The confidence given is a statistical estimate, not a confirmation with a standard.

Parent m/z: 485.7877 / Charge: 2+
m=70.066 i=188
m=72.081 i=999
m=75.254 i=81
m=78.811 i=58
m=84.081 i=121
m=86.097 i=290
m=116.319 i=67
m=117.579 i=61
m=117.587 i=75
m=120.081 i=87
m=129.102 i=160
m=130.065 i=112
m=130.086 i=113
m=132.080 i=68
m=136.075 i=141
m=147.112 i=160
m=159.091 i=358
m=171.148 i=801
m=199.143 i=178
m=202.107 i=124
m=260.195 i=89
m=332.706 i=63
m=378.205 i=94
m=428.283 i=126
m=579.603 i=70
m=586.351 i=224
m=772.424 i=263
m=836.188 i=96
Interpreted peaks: 147.112 [y(1)] | 260.195 [y(2)] | 428.283 [y(4)] | 586.351 [y(6)] | 772.424 [y(7)] | 199.143 [b(2)] | 129.102 [y(1)-H2O] | 130.086 [y(1)-NH3] | 378.205 [y(7)-NH3^2+] | 171.148 [a(2)] | 70.066 [Imm-P] | 72.081 [Imm-V] | 84.081 [Imm-K-NH3] | 86.097 [Imm-L/I] | 159.091 [Imm-W]
Best match: VVWTGPALK
Confidence in the match: 99%
Modified residues: none
Molecular formula: C47H75N11O11
Monoisotopic mass: 969.5648 Da
Error: -4.0 ppm
Matched intensity: 79%
Bond coverage: 5 of 8
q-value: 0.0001
From protein: Plasmid stabilization system (NITMOv2_1312, A0A0K2G9X1)
Location: 4-12
Stretches of unproven order: T4-G5, P6-A7

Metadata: Source species: Nitrospira moscoviensis. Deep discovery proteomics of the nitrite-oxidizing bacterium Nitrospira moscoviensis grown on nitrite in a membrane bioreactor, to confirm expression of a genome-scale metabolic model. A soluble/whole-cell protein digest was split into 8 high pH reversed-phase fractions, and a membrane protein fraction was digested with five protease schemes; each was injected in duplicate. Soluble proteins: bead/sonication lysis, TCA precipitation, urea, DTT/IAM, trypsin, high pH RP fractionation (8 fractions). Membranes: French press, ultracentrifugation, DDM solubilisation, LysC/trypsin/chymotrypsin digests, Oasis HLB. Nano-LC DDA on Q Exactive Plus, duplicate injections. Sample conditions: run type: fraction series; strain: M-1; genome: NZ_CP011801.1; material: cells; medium: NOB mineral salts medium with nitrite; setting: membrane bioreactor, steady state; extract: soluble protein fraction, high pH reversed-phase fractionated; fraction: high pH fraction 7. Proteolysis was carried out with trypsin.